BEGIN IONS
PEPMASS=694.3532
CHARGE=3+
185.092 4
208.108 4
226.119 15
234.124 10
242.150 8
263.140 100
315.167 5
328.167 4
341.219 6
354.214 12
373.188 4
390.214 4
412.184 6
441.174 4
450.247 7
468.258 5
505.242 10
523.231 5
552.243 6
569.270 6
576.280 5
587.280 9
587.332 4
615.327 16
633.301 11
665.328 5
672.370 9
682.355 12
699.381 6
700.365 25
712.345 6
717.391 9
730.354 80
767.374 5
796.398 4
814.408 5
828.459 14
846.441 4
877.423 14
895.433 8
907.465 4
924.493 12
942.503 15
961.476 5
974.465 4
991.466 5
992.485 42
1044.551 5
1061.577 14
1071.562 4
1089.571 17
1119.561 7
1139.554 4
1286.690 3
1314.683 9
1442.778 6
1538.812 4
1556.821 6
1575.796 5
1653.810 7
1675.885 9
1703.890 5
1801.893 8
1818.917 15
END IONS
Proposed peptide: KDANGTIKNFPGAKNFDPF [99%]
PTMs: none; Calculated mass: 2080.0378 Da; Precursor error: -0.0 ppm; Explained intensity: 66%; Backbone bonds with an ion: 12 of 18; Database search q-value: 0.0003; Taxon: Caenorhabditis elegans; Measured neutral mass: 2080.038 Da; Order not shown by the fragments: K1-A3, N4-T6, G12-A13, P18-F19
Peak assignments: y2 at 263.140; y9 at 992.485; b7 at 700.365; b10 at 1089.571; int PGAKNF at 615.327; b2-H2O at 226.119; b17 at 1818.917; b9 at 942.503; b8 at 828.459; a10 at 1061.577; y8-H2O at 877.423; int PGAK at 354.214; b9-H2O at 924.493; b7-H2O at 682.355; int KNFD at 505.242; b13 at 1314.683; a16 at 1675.885; b6 at 587.280; a7 at 672.370; b17-NH3 at 1801.893; y8 at 895.433; b6-H2O at 569.270; b14 at 1442.778; b4-NH3 at 412.184; b15 at 1556.821; int PGAKN at 468.258; b16 at 1703.890; b3 at 315.167; y6 at 767.374; int KNF at 390.214; b15-H2O at 1538.812; y10 at 1139.554; int FPGA at 373.188; b10-H2O at 1071.562; a13 at 1286.690

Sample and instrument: Sample organism: Caenorhabditis elegans. Sample conditions: strain: syp-4::ha(ie29); gfp::cosa-1(meIs8); genotype: HA-tagged SYP-4, GFP-tagged COSA-1; material: meiotic nuclei from germline; time: young adult (48 hours after L1); medium: peptone-enriched nematode growth medium with E. coli OP50; treatment: bait: anti-HA antibody (SYP-4::HA); extract: anti-HA immunoprecipitation, in-gel digestion. enzyme=chymotrypsin.